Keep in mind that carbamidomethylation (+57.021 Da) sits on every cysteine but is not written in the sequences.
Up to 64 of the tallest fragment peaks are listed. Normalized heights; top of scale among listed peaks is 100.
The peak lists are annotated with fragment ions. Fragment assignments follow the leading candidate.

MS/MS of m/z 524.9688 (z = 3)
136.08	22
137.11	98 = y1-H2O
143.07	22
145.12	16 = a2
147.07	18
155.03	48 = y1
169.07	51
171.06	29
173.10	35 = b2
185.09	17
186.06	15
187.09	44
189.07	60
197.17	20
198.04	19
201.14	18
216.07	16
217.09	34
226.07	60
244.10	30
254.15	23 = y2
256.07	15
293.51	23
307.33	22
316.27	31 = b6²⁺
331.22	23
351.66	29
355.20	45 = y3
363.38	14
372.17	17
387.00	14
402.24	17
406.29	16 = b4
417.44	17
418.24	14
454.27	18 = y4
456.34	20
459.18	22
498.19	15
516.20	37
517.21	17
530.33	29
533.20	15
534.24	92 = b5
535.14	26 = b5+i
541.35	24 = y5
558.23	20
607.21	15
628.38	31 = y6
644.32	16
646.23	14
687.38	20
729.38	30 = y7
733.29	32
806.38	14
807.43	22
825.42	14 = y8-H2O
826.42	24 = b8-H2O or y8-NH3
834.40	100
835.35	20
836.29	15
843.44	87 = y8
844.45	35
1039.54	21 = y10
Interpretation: ATK[Label:13C(6)15N(2)]PQPVNTSSVTVK[Label:13C(6)15N(2)] [0.99]
Chemical formula: C55[13C]12H117N15[15N]4O23; Intensity explained: 37%; Bonds covered: 12 of 14; Taxon: Homo sapiens; Measured neutral mass: 1571.885 Da

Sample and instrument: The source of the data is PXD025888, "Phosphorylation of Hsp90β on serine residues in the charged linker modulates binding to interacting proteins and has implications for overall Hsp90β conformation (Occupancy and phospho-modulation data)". Sample origin: Homo sapiens. MS used: Orbitrap Fusion. MS2 resolution: low (0.5 m/z tolerance).